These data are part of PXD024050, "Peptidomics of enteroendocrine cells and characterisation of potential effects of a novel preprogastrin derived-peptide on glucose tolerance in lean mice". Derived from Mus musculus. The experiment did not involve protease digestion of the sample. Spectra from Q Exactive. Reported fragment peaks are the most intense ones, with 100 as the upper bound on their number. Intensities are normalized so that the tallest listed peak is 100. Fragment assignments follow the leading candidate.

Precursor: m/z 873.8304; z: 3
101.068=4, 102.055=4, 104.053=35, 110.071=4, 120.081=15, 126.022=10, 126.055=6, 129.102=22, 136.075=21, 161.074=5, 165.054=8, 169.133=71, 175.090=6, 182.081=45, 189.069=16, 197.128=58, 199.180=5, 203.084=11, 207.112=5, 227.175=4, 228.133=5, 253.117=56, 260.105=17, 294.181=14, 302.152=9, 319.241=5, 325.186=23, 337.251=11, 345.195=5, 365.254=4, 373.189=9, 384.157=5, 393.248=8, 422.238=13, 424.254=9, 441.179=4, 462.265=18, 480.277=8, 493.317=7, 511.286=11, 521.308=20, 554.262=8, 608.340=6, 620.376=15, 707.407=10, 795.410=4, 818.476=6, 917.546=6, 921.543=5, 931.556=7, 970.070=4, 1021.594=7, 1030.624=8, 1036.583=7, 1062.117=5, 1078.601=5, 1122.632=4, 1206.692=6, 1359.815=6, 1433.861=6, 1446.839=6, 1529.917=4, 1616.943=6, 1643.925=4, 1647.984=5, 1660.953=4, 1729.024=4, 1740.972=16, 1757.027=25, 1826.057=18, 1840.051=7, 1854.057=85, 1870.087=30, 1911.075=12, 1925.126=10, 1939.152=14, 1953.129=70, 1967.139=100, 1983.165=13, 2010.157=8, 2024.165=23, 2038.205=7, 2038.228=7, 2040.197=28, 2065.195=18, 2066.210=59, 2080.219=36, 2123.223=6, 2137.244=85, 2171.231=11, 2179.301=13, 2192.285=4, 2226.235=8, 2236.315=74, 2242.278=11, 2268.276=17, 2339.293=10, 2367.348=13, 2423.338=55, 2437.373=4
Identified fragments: 182.081 y(1) +Y, 253.117 y(2) +A, 384.157 y(3) +M, 441.179 y(4) +G, 554.262 y(5) +I, 2423.338 y(22), 197.128 b(2) +VP, 294.181 b(3) +P, 393.248 b(4) +V, 521.308 b(5) +Q, 620.376 b(6) +V, 707.407 b(7) +S, 917.546 b(9) +PL, 1030.624 b(10) +I, 1840.051 b(17), 1953.129 b(18) +L, 2066.210 b(19) +I, 2179.301 b(20) +I, 2236.315 b(21) +G, 2367.348 b(22) +M, 169.133 a(2), 365.254 a(4), 1925.126 a(18), 2038.205 a(19), 161.074 internal-GM-CO, 175.090 internal-MA-CO, 189.069 internal-GM, 199.180 internal-LI-CO, 203.084 internal-MA, 227.175 internal-LI, 228.133 internal-VQ, 260.105 internal-GMA, 302.152 internal-IGM, 325.186 internal-PVQ, 373.189 internal-IGMA, 422.238 internal-PPVQ, 424.254 internal-PVQV, 511.286 internal-PVQVS, 608.340 internal-PPVQVS, 104.053 M immonium, 120.081 F immonium, 136.075 Y immonium
Likeliest peptide: VPPVQVSPLIKFGRYSALIIGMAY 99%
PTMs: none
Monoisotopic mass: 2618.4658 Da
Mass error: +1.3 ppm
Explained intensity: 52%
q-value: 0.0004
From protein: ATP synthase F(0) complex subunit e, mitochondrial (Atp5me, Q06185)
Location: 2-25
Organism: Mus musculus
Observed mass: 2618.469 Da
Order not fixed by the main ion series: V1-P2, P8-L9, K11-A17